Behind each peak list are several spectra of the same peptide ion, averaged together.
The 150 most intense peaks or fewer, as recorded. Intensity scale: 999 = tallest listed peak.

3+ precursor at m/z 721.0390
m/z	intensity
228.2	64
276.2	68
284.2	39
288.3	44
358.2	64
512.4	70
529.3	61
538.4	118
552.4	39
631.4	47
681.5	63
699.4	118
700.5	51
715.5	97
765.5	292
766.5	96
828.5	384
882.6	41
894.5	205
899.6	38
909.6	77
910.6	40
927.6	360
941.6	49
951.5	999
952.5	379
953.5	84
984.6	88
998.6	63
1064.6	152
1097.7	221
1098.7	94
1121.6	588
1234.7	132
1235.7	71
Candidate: LGKN[+0.9840]GVEEVLGLGELNDFEK
Match confidence: confident
Modified residues: deamidation on N4; Molecular formula: C95H153N23O34; Residues the ladder does not order: L1-E7, L15-N16, D17-F18, E19-K20
Marked peaks: 276.2 [y2]; 538.4 [y4]; 681.5 [b7-H2O]; 699.4 [b7]; 700.5 [b7 iso1]; 715.5 [parent-H2O+++]; 765.5 [y6]; 766.5 [y6 iso1]; 828.5 [b8]; 894.5 [y7]; 899.6 [a9]; 909.6 [b9-H2O]; 927.6 [b9]; 951.5 [y8]; 952.5 [y8 iso1]; 1064.6 [y9]; 1097.7 [b11]; 1098.7 [b11 iso1]; 1121.6 [y10]; 1234.7 [y11]; 1235.7 [y11 iso1]

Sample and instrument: The specimen is from Zea mays. The peptide ions were fragmented by HCD. Fragments were measured at unit resolution, so match them within 0.5 m/z.